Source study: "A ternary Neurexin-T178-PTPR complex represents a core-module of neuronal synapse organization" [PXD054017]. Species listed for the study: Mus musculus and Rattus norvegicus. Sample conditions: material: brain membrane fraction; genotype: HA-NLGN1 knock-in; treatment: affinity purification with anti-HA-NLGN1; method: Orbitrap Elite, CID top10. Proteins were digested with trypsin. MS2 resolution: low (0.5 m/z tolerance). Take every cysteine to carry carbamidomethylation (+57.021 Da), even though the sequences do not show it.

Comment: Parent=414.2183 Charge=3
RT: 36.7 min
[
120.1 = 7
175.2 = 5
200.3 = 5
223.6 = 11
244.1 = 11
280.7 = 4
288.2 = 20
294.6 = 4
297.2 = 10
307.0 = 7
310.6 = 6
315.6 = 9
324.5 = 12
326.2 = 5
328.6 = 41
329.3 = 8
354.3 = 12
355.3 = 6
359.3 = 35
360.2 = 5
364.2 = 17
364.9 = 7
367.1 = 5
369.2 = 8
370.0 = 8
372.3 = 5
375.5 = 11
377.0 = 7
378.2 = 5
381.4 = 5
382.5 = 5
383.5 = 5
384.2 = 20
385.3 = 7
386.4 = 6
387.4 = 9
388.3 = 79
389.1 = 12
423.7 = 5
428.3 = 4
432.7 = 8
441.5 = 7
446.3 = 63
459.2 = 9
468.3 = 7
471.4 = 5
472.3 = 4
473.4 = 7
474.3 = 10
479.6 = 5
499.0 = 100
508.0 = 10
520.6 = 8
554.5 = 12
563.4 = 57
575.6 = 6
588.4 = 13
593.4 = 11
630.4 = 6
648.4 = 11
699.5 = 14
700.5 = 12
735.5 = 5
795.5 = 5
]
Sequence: DQ(-nh3)PRPAFSAIR
Reliability: very low
Fragment annotation:
ion	m/z
y(1)	175.2
y(2)	288.2
y(3)	359.3
y(4)	446.3
y(5)	593.4
y(5)++	297.2
y(7)++	381.4
y(8)++	459.2
y(9)++	508.0
y(10)++	563.4
b(6)	648.4
b(7)	795.5
y(9)-H2O++	499.0
y(10)-H2O++	554.5
b(6)-H2O	630.4
imm(F)	120.1
y(3) isotope	360.2